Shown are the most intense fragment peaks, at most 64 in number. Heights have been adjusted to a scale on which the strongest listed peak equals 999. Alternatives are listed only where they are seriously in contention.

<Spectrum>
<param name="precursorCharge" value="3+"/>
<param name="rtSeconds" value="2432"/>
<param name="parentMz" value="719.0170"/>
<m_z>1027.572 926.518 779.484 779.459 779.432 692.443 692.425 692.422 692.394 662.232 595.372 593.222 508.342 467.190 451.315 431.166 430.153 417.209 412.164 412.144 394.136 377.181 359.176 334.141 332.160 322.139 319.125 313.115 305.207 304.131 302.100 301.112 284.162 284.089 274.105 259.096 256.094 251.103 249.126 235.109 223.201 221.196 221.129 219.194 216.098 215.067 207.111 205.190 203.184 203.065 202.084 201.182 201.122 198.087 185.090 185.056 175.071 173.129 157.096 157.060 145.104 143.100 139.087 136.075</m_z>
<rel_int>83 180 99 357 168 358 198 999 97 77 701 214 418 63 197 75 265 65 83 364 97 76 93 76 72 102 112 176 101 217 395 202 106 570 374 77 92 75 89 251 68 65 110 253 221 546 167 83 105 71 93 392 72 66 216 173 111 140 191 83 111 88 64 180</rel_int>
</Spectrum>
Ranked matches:
1. (+42.01)-GDSQYSFSLTTFSPSGK(+304.21) (99%)
Mods: acetylation on the N-terminus and an iTRAQ 8-plex tag on K17
Formula: C89[13C]7H143N22[15N]O33
Calculated mass: 2154.0424 Da
Bonds covered: 11 of 16
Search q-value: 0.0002
Order not fixed by the main ion series: G1-D2, S6-T10
Peaks accounted for: Y immonium at 136.075; int(SP-CO) at 157.096; int(SL-CO) at 173.129; int(DS-CO) at 175.071; int(DS-H2O) at 185.056; int(SP) at 185.090; int(SQ-H2O) at 198.087; int(SL) at 201.122; int(DS) at 203.065; b2+ at 215.067; int(SQ) at 216.098; int(TF-CO) at 221.129; int(SF) at 235.109; int(TF) at 249.126; int(YS) at 251.103; a3+ at 274.105; b3-H2O+ at 284.089; b3+ at 302.100; int(SFS-H2O) at 304.131; int(SFS) at 322.139; int(FSP) at 332.160; b4-H2O+ at 412.144; b4+ at 430.153; y1+ at 451.315; y2+ at 508.342; b5+ at 593.222; y3+ at 595.372; b6-H2O+ at 662.232; y4+ at 692.425; y5+ at 779.459; y6+ at 926.518; y7+ at 1027.572

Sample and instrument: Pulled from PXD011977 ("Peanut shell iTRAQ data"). Sample: Arachis hypogaea. The sample: run type: fraction series; material: shell; extract: high-pH reversed-phase peptide fraction; itraq channels: mixed treatment conditions. Protein cleavage by trypsin. Run on TripleTOF 5600.